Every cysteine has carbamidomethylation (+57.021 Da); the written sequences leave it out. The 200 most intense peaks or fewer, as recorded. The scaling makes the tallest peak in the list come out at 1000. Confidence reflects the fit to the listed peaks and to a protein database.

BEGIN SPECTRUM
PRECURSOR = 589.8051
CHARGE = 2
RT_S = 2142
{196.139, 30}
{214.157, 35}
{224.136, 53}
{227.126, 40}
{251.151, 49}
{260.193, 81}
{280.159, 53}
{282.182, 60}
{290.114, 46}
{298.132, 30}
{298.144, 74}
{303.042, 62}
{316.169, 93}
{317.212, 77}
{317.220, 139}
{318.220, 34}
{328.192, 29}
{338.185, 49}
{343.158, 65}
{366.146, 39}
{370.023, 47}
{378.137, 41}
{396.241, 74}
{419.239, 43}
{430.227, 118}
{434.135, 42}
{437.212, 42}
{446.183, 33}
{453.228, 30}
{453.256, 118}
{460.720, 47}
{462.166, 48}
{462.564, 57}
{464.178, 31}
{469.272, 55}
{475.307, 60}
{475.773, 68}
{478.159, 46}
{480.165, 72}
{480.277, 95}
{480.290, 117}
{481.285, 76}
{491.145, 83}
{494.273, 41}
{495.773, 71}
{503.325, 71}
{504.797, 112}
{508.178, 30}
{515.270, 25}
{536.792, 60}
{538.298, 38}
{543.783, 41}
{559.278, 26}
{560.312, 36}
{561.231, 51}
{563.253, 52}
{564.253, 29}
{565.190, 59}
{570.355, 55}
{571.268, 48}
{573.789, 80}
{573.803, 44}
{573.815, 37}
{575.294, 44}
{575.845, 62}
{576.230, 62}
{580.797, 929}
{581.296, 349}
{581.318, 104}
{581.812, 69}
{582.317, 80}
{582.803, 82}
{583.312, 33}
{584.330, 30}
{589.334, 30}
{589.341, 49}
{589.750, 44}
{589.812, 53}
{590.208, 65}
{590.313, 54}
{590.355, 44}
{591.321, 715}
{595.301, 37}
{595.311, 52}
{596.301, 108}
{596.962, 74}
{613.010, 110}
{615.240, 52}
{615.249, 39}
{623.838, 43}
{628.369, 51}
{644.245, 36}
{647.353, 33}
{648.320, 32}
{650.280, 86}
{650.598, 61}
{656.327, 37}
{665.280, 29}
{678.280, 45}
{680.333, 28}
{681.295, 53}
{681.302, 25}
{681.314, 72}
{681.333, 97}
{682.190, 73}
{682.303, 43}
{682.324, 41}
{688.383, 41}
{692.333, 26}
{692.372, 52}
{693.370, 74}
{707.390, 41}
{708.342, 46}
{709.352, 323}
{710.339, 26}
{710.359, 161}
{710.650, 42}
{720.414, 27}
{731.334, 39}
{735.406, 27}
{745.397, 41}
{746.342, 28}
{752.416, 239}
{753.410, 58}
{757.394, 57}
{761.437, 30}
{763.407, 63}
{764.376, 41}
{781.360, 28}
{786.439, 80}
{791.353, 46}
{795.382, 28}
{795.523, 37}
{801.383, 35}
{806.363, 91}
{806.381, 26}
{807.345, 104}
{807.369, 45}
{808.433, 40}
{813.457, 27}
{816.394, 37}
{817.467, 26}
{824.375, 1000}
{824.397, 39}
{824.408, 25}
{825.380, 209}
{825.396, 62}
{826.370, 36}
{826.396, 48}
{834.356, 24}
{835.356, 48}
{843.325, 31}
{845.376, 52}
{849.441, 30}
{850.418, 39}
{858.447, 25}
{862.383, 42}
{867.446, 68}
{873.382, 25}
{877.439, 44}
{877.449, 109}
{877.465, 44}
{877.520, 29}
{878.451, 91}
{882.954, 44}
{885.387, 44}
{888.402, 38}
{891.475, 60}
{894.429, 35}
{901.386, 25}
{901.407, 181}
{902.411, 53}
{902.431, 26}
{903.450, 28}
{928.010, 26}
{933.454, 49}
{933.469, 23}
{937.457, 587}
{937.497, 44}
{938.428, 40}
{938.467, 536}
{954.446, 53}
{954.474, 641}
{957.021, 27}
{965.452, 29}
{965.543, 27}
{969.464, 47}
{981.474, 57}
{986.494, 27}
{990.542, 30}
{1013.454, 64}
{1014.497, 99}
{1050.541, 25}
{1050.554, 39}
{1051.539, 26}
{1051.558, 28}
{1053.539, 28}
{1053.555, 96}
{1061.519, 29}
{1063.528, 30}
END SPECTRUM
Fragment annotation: 260.193 is y_2 +IK | 317.220 is y_3 +G | 480.277 is y_4 +Y | 595.311 is y_5 +D | 709.352 is y_6 +N | 824.375 is y_7 +D | 937.457 is y_8 +L | 1050.541 is y_9 +I | 862.383 is b_7 | 692.333 is y_6-NH3 | 806.363 is y_7-H2O | 807.345 is y_7-NH3 | 460.720 is y_8-NH3^2 | 224.136 is b_2-H2O | 453.228 is b_4-NH3 | 681.314 is b_6-H2O | 845.376 is b_7-NH3 | 901.407 is b_8-H2O | 1014.497 is b_9-H2O | 214.157 is a_2 | 580.797 is prec-H2O^2 | 343.158 is internal-LDN | 581.296 is prec-H2O^2+i | 710.359 is y_6+i | 807.369 is y_7-H2O+i | 825.380 is y_7+i | 902.411 is b_8-H2O+i | 938.467 is y_8+i | 1051.539 is y_9+i
Candidates, best first:
1. QILDNDYGIK (99%)
Mods: none | Formula: C52H83N13O18 | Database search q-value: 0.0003 | From protein: GTP-binding protein (NEF87_000831, A0ABY6HM06) | Location: 279-288 | Taxon: Candidatus Lokiarchaeum | Precursor neutral mass: 1177.596 Da | Order taken from the database: I9-K10

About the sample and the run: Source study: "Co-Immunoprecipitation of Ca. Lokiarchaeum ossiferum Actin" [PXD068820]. The sample derives from Candidatus Lokiarchaeum ossiferum. Experimental condition: material: formaldehyde-crosslinked cell lysate; treatment: anti-Lokiactin antibody pull-down; extract: immunoprecipitation, on-bead digest. Proteins were digested with trypsin. MS/MS acquired on timsTOF HT.